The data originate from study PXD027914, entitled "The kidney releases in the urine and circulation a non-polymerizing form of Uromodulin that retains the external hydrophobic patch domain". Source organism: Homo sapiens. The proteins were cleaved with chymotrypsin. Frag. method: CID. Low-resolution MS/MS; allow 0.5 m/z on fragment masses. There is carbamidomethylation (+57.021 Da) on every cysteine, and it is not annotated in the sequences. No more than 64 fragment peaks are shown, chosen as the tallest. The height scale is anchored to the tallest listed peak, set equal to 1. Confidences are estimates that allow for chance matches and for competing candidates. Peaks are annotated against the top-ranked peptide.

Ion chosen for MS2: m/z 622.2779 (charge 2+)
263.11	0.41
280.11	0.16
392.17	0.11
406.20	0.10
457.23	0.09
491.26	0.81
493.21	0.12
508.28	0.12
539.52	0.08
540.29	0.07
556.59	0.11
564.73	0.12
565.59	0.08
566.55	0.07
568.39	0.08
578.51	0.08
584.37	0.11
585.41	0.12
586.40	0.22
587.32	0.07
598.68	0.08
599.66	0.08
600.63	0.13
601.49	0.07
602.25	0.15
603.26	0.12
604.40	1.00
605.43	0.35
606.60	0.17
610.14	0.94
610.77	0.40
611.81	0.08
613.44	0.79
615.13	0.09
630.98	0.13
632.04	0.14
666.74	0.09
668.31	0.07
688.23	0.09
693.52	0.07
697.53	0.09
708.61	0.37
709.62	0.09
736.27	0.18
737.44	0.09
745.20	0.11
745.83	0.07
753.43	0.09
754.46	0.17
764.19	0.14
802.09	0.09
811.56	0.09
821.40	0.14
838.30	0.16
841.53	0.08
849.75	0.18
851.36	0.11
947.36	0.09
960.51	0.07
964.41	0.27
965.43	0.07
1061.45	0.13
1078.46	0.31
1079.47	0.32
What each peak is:
mz,ion
280.11,y2
508.28,y4
838.30,y7
406.20,b3
493.21,b4
736.27,b6
851.36,b7
964.41,b8
1078.46,b9
263.11,y2-NH3
947.36,b8-NH3
1061.45,b9-NH3
613.44,prec-H2O++
737.44,b6 M+1
965.43,b8 M+1
ID: YELSENDLNF (0.99)
Mods: none | Elemental formula: C55H78N12O21 | Calculated mass: 1242.5404 Da | Matched intensity: 27% | Cleavages seen: 6 of 9 | Taxon: Homo sapiens | Neutral mass: 1242.541 Da